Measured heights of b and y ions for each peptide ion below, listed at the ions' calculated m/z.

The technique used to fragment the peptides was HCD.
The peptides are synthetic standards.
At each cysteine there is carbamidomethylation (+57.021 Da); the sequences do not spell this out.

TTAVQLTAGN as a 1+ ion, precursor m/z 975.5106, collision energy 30
203.1026 9 b2
261.1194 46 y3
274.1397 69 b3
362.1670 15 y4
373.2082 100 b4
475.2511 12 y5
603.3097 38 y6
715.3985 15 b7

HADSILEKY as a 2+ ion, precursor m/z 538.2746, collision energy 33
182.0812 19 y1
209.1033 95 b2
262.6268 1 b5^2
310.1761 100 y2
319.1689 3 b6^2
324.1302 38 b3
411.1623 51 b4
439.2187 19 y3
447.7376 4 b8^2
524.2463 90 b5
552.3028 9 y4
637.3304 86 b6
665.3868 1 y5
752.4189 4 y6
766.3730 71 b7
867.4458 11 y7
894.4680 4 b8
938.4829 14 y8

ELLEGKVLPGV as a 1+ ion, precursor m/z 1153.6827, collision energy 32
243.1339 31 b2
272.1605 8 y3
356.2180 14 b3
385.2445 5 y4
485.2606 16 b4
542.2820 9 b5
612.4079 5 y6
669.4294 6 y7
670.3770 24 b6
769.4454 100 b7
798.4720 2 y8
882.5295 79 b8
979.5823 3 b9

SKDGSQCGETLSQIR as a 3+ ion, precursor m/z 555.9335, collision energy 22
175.1190 6 y1
216.1343 15 b2
252.1505 3 y4^2
288.2030 8 y2
302.1403 2 b6^2
308.6925 8 y5^2
331.1612 2 b3
359.2163 14 y6^2
382.1556 7 b7^2
388.1827 1 b4
410.6663 4 b8^2
416.2616 14 y3
475.1876 27 b9^2
503.2936 100 y4
525.7115 25 b10^2
532.2637 13 y9^2
582.2535 14 b11^2
596.2930 2 y10^2
603.2733 12 b6
616.3777 45 y5
625.7695 4 b12^2
639.8090 1 y11^2
689.7988 2 b13^2
717.4254 47 y6
725.8332 6 y13^2
746.3408 1 b14^2
763.3040 6 b7
820.3254 4 b8
846.4680 6 y7
903.4894 12 y8
949.3680 14 b9
1050.4156 8 b10
1063.5200 2 y9
1163.4998 1 b11

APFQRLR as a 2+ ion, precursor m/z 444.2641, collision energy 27
169.0972 22 b2
175.1190 59 y1
286.6850 4 y4^2
288.2030 10 y2
316.1656 4 b3
357.2083 1 b6^2
360.2192 21 y5^2
408.7456 100 y6^2
572.3627 14 y4
600.3253 20 b5
713.4093 27 b6
719.4311 14 y5
816.4839 2 y6

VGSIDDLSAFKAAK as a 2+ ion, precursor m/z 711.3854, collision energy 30
147.1128 39 y1
157.0972 18 b2
218.1499 22 y2
244.1292 47 b3
289.1870 25 y3
357.2133 5 b4
417.2820 13 y4
472.2402 14 b5
475.7689 4 y9^2
533.2824 10 y10^2
564.3504 18 y5
587.2672 10 b6
589.8244 21 y11^2
633.3405 41 y12^2
661.8512 60 y13^2
700.3512 4 b7
722.4196 76 y7
835.5036 32 y8
950.5306 45 y9
1065.5575 100 y10
1178.6416 16 y11
1204.6208 5 b12
1265.6736 7 y12
1275.6580 7 b13
1322.6951 10 y13

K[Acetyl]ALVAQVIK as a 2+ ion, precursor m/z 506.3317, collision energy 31
147.1128 13 y1
242.1499 56 b2
260.1969 13 y2
327.2027 2 b6^2
355.2340 44 b3
359.2653 8 y3
454.3024 6 b4
487.3239 7 y4
525.3395 4 b5
558.3610 40 y5
653.3981 7 b6
657.4294 48 y6
752.4665 7 b7
770.5134 100 y7
841.5505 41 y8

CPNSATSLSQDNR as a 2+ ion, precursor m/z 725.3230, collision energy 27
175.1190 6 y1
258.0907 27 b2
289.1619 48 y2
372.1336 31 b3
404.1888 13 y3
459.1656 24 b4
530.2028 28 b5
532.2474 15 y4
596.7812 6 y11^2
619.2794 69 y5
631.2504 15 b6
645.3077 44 y12^2
718.2825 4 b7
732.3635 30 y6
819.3955 65 y7
831.3665 7 b8
918.3986 4 b9
920.4432 100 y8
991.4803 56 y9
1078.5123 49 y10
1161.4841 10 b11
1192.5553 34 y11
1289.6080 4 y12

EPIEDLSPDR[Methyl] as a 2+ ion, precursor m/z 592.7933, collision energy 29
189.1346 20 y1
227.1026 6 b2
304.1616 2 y2
340.1867 2 b3
401.2143 66 y3
469.2293 1 b4
479.7456 2 y8^2
488.2463 100 y4
528.2720 16 y9^2
601.3304 65 y5
697.3403 2 b6
716.3574 92 y6
845.4000 81 y7
958.4840 30 y8

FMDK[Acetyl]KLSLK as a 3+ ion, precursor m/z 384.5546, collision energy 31
147.1128 85 y1
260.1969 25 y2
279.1162 11 b2
347.2289 50 y3
379.7604 100 y6^2
394.1431 7 b3
437.2738 78 y7^2
460.3130 55 y4
502.7941 68 y8^2
564.2487 2 b4
588.4079 57 y5
758.5134 34 y6
873.5404 46 y7

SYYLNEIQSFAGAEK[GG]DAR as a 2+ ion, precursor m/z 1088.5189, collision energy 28
175.1190 10 y1
246.1561 17 y2
251.1026 20 b2
361.1830 11 y3
414.1660 51 b3
527.2500 11 b4
603.3209 18 y4
732.3635 12 y5
770.3356 37 b6
803.4006 13 y6
825.3975 5 y14^2
860.4221 64 y7
881.9396 14 y15^2
883.4196 13 b7
931.4592 72 y8
963.4713 21 y16^2
1078.5276 43 y9
1165.5596 97 y10
1293.6182 100 y11
1406.7023 48 y12
1535.7449 21 y13
1649.7878 27 y14

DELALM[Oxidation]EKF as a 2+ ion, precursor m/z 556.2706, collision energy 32
166.0863 8 y1
245.0768 100 b2
294.1812 12 y2
342.1753 4 y5^2
358.1609 23 b3
423.2238 10 y3
429.1980 8 b4
434.2359 4 y7^2
542.2820 1 b5
570.2592 20 y4
683.3433 32 y5
754.3804 43 y6
867.4645 24 y7